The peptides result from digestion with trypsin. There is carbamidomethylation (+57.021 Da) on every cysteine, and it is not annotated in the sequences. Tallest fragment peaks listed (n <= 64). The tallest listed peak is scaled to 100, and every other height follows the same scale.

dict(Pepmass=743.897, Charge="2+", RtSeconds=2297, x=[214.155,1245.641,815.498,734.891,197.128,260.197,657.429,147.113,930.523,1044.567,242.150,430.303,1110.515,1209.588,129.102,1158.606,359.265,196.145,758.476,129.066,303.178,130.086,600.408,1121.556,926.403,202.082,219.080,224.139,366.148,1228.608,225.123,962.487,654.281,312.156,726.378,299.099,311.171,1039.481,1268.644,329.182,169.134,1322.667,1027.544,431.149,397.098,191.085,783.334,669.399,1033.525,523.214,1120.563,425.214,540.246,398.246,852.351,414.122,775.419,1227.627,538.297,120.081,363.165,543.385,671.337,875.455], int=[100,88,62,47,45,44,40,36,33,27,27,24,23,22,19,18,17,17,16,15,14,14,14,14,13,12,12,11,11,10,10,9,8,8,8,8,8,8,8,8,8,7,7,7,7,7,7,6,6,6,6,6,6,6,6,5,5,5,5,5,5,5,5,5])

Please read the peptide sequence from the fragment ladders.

Neutral precursor mass: 1485.779 Da, from m/z 743.897 at charge 2+.

Series: y; read from: C-terminus; start: water plus a proton (19.018):
y1 147.113: +128.095 = K
y2 260.197: +113.084 = L/I
y3 359.265: +99.068 = V
y4 430.303: +71.038 = A
y5 543.385: +113.082 = L/I
y6 600.408: +57.023 = G
y7 657.429: +57.021 = G
y8 758.476: +101.047 = T
y9 815.498: +57.022 = G
y10 930.523: +115.025 = D
y11 1044.567: +114.044 = N
y12 1158.606: +114.039 = N
y13 1245.641: +87.035 = S
Taking the last y ion from MH+ leaves 241.15 = a gap that could be L/I + Q

Start at 1.007 (a proton) and follow the b series from the N-terminus:
b2 242.150: +241.143 = a gap that could be L/I + Q
b3 329.182: +87.032 = S

Result: [gap 241.143]SNNDGTGGLAVLK, incomplete where a mass is shown. Mass does not tell L from I, so L stands for either.

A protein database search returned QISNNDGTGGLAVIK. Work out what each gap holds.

241.143: QI, 241.143 by calculation
Peptide mass: 1485.779 Da (calculated).

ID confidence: 99%
Fragment ions:
  129.102 y1-18
  130.086 y1-17
  147.113 y1
  202.082 internal SN
  214.155 a2
  224.139 b2-18
  225.123 b2-17
  242.150 b2
  260.197 y2
  311.171 b3-18
  312.156 b3-17
  329.182 b3
  359.265 y3
  425.214 b4-18
  430.303 y4
  431.149 internal SNND
  540.246 b5-17
  543.385 y5
  600.408 y6
  654.281 b6-18
  657.429 y7
  734.891 precursor-18^2
  758.476 y8
  815.498 y9
  926.403 b10-18
  930.523 y10
  1027.544 y11-17
  1039.481 b11-18
  1044.567 y11
  1110.515 b12-18
  1158.606 y12
  1209.588 b13-18
  1227.627 y13-18
  1228.608 y13-17
  1245.641 y13
  1322.667 b14-18